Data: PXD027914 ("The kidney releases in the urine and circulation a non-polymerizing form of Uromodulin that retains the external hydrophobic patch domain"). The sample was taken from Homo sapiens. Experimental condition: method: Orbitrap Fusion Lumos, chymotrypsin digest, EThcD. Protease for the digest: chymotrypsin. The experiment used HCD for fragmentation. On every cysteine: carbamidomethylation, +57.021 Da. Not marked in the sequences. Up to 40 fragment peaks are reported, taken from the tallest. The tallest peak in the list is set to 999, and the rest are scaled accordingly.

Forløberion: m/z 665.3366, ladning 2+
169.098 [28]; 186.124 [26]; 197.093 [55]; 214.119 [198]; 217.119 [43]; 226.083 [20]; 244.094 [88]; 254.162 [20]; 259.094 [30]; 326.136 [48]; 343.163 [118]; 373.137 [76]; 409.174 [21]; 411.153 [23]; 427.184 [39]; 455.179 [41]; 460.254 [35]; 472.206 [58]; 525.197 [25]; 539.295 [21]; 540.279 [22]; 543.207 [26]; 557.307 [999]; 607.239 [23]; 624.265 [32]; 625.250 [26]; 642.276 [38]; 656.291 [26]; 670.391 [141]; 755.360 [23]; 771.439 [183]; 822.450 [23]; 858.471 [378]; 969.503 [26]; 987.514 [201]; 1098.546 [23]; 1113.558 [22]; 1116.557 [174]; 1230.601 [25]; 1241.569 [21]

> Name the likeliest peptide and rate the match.
VNEESTIPRSPT
Probability: 0.99

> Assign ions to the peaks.
y5 557.307; y8 858.471; y9 987.514; b2 214.119; y7 771.439; y10 1116.557; y6 670.391; b3 343.163; internal-NE 244.094; internal-NEE 373.137; b4 472.206; b2-NH3 197.093; b3-NH3 326.136; y2 217.119; b4-NH3 455.179; b6-H2O 642.276; y4 460.254; internal-EE 259.094; y9-H2O 969.503; a2 186.124; y11 1230.601; b7-H2O 755.360; y10-H2O 1098.546; b10 1113.558; y5-NH3 540.279; y5-H2O 539.295; internal-PR 254.162; internal-NE-H2O 226.083

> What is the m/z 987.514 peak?
At m/z 987.514: y9, corresponding to the last 9 residues (ESTIPRSPT), charge 1+.

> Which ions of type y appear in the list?
y2, y4, y5, y6, y7, y8, y9, y10 and y11.

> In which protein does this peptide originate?
Polymeric immunoglobulin receptor (PIGR, P01833), residues 346 to 357.